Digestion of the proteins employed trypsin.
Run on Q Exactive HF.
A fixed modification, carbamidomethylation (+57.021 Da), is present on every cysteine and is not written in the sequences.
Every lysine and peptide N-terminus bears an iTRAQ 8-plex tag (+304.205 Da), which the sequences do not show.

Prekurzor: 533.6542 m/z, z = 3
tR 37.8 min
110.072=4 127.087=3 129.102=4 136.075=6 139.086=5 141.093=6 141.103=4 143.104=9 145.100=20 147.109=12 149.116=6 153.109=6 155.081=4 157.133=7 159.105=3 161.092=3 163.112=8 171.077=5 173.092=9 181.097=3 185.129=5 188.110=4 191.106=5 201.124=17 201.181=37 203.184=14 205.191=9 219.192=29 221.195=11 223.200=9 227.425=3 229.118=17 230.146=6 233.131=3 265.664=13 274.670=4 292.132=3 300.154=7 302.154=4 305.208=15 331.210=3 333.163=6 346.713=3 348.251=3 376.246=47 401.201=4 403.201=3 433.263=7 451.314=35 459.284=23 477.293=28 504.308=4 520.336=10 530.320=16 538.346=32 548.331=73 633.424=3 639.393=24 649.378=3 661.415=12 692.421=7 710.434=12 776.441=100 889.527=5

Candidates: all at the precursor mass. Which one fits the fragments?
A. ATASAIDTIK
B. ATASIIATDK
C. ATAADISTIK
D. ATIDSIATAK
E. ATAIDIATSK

ATAIDIATSK, option E. A count of matched b and y ions gives 4 for A, 4 for B, 4 for C, 3 for D and 10 for E.

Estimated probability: 0.99
Peak identities: TA-H2O internal (155.08); AI-CO internal (157.13); TA internal (173.09); AI internal (185.13); ID-CO internal (201.12); ID internal (229.12); AID internal (300.15); y4-H2O^2+ (346.71); a1 (348.25); b1 (376.25); TAID internal (401.20); y1 (451.31); b2-H2O (459.28); b2 (477.29); a3 (520.34); b3-H2O (530.32); y2 (538.35); b3 (548.33); a4 (633.42); y3 (639.39); b4 (661.42); y4-H2O (692.42); y4 (710.43); b5 (776.44); b6 (889.53)